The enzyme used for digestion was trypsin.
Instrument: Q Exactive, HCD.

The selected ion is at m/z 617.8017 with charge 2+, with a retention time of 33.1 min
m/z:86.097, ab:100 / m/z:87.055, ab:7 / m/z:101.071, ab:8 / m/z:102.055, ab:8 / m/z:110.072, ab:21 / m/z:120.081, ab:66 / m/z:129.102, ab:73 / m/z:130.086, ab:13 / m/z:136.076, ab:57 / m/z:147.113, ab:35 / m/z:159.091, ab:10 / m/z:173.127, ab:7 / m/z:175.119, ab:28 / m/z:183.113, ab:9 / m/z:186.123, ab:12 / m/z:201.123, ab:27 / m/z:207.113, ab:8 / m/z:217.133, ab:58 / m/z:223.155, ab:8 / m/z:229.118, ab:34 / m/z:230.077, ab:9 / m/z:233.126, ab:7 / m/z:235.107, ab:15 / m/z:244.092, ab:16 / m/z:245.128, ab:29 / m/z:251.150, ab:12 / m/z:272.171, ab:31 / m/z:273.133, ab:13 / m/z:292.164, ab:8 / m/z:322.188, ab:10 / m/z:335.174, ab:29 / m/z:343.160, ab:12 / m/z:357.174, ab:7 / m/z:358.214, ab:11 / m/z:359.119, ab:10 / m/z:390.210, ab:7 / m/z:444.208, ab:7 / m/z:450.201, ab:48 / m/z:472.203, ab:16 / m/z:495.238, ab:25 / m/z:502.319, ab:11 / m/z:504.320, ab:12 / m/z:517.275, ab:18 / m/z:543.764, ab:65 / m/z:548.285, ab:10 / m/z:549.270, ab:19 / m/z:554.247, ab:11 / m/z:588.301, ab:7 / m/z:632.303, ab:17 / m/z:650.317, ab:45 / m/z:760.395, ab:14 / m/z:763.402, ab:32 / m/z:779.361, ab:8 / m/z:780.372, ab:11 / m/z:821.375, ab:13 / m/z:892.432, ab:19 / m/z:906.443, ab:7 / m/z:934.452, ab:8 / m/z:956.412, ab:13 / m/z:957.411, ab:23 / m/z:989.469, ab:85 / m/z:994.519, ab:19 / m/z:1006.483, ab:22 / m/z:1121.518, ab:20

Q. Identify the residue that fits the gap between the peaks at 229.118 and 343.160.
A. Here the gap is 114.042, a match for asparagine (N) with its residue mass of 114.043.

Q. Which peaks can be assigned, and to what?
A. 86.097 -> Imm-L/I, 989.469 -> y9-NH3, 129.102 -> y1-H2O, 450.201 -> y4, 650.317 -> y6, 147.113 -> y1, 229.118 -> b2, 763.402 -> y7, 335.174 -> y3, 201.123 -> a2, 495.238 -> y9-NH3++, 1006.483 -> y9, 1121.518 -> y10, 549.270 -> y5, 632.303 -> y6-H2O, 244.092 -> internal NE, 472.203 -> b4, 130.086 -> y1-NH3, 343.160 -> b3, 359.119 -> internal DNE, 230.077 -> internal DN, 102.055 -> Imm-E, 87.055 -> Imm-N, 357.174 -> internal NEL, 444.208 -> a4

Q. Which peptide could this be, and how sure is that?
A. IDNELTVN(deam)GMK
Estimated probability: 99%